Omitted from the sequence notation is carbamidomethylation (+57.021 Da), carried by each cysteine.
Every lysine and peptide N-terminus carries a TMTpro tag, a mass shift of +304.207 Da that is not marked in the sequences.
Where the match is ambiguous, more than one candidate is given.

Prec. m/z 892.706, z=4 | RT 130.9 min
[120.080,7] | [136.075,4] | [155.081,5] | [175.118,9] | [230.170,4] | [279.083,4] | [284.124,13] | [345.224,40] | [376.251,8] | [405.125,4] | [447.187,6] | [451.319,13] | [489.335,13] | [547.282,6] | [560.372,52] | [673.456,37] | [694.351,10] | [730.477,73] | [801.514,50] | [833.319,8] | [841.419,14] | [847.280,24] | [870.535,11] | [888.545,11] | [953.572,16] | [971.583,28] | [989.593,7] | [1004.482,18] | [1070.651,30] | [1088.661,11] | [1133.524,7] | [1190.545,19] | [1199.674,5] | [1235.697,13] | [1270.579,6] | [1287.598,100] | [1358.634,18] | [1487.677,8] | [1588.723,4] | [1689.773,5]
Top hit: ALALGASTVM[Oxidation]MGSLLAATTEAPGEYFFSDGIR
Confidence: highly likely, 95%
Could also be: n/a
Molecular formula: C152[13C]7H252N36[15N]2O50S2 | Monoisotopic mass: 3566.7961 Da | Bond coverage: 23 of 31 | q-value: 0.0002 | Source protein: Inosine-5'-monophosphate dehydrogenase 2 (Impdh2, P24547) | Location: 376-407 | Taxon: Mus musculus | Order not shown by the fragments: M11-A17, S28-D29, G30-I31
Assignments: [(120.080, "imm(F)"), (136.075, "imm(Y)"), (155.081, "int PG"), (175.118, "y1"), (279.083, "int M[Oxidation]M"), (284.124, "int PGE"), (345.224, "y3"), (376.251, "b1"), (447.187, "int PGEY"), (489.335, "b2"), (547.282, "y5"), (560.372, "b3"), (673.456, "b4"), (694.351, "y6"), (730.477, "b5"), (801.514, "b6"), (841.419, "y7"), (870.535, "b7-H2O"), (888.545, "b7"), (971.583, "b8-H2O"), (989.593, "b8"), (1004.482, "y8"), (1070.651, "b9-H2O"), (1088.661, "b9"), (1133.524, "y9"), (1190.545, "y10"), (1235.697, "b10"), (1270.579, "y11-NH3"), (1287.598, "y11"), (1358.634, "y12"), (1487.677, "y13"), (1588.723, "y14"), (1689.773, "y15")]

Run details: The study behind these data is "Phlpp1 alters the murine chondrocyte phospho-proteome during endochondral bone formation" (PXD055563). Sample source (organism): Mus musculus. Recorded for this sample: material: chondrocytes; extract: total protein (unenriched); fraction: 03. Proteolysis was carried out with trypsin. Acquisition instrument: Orbitrap Fusion Lumos.